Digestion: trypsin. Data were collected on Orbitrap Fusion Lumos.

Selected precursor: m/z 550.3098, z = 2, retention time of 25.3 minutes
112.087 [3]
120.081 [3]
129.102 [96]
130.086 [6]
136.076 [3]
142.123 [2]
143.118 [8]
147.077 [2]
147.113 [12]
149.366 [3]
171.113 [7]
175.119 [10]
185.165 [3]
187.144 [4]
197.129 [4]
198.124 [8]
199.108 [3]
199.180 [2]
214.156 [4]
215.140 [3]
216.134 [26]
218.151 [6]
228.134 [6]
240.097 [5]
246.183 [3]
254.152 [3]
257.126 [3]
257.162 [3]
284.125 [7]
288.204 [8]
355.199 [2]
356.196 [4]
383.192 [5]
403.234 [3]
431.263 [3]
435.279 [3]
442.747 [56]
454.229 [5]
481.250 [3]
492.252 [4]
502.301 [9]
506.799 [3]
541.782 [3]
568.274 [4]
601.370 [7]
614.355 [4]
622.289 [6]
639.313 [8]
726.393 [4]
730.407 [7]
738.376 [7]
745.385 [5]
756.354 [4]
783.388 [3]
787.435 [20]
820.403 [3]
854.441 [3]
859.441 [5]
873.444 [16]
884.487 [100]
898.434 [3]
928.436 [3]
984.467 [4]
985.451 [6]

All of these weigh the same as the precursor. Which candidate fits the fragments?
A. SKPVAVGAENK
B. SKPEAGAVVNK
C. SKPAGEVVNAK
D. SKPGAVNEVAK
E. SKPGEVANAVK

Selected: E, SKPGEVANAVK.

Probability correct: 99%
Fragment matches:
| m/z | ion |
|---|---|
| 129.102 | y1-H2O |
| 130.086 | y1-NH3 |
| 143.118 | VA-CO internal |
| 147.113 | y1 |
| 171.113 | VA internal |
| 198.124 | b2-H2O |
| 199.108 | b2-NH3 |
| 216.134 | b2 |
| 246.183 | y2 |
| 257.126 | ANA internal |
| 284.125 | PGE internal |
| 356.196 | VANA internal |
| 383.192 | PGEV internal |
| 431.263 | y4 |
| 442.747 | y9²⁺ |
| 454.229 | PGEVA internal |
| 502.301 | y5 |
| 506.799 | y10²⁺ |
| 568.274 | PGEVAN internal |
| 601.370 | y6 |
| 730.407 | y7 |
| 787.435 | y8 |
| 854.441 | b9 |
| 884.487 | y9 |